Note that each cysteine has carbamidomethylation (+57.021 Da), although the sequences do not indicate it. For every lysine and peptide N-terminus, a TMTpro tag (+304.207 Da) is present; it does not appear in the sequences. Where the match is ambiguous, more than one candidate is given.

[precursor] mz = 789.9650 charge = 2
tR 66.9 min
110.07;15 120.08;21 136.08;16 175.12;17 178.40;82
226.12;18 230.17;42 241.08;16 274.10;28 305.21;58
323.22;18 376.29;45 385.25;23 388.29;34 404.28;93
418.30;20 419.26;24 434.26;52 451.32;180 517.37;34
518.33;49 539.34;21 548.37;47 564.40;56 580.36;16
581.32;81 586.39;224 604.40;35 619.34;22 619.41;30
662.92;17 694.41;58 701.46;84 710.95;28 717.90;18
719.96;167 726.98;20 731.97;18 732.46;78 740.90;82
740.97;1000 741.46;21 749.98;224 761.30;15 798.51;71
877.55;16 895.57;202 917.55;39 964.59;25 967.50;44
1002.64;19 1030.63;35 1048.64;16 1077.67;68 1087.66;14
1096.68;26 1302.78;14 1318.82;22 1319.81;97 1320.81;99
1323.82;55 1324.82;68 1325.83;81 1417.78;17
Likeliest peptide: VLS(+79.97)PPHIK
Chance of being right: 0.99
Mods: phosphorylation on S3
Chemical formula: C58[13C]14H122N13[15N]4O19P
Calculated monoisotopic mass: 1577.9192 Da
Share of listed intensity explained: 53%
Backbone bonds with an ion: 7 of 7
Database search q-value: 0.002
Source protein: Ubiquitin-associated protein 1 (UBAP1, Q9NZ09)
Protein positions: 144-151
Organism: Homo sapiens
Residues whose order the peaks leave open: none
Peak identities:
m/z 110.07: H immonium
m/z 305.21: intact tag
m/z 376.29: a1
m/z 404.28: b1
m/z 451.32: y1
m/z 517.37: b2
m/z 539.34: y7-H3PO4^2+
m/z 564.40: y2
m/z 586.39: b3-H3PO4
m/z 701.46: y3
m/z 740.97: prec-H3PO4^2+
m/z 798.51: y4
m/z 895.57: y5
m/z 917.55: b6-H3PO4
m/z 964.59: y6-H3PO4
m/z 1030.63: b7-H3PO4
m/z 1077.67: y7-H3PO4

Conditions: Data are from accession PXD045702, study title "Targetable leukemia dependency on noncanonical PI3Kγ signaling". The sample derives from Homo sapiens. Experimental condition: extract: phosphopeptide enrichment (Fe-NTA). The protease used was trypsin. MS instrument: Orbitrap Fusion Lumos | fragmentation: HCD.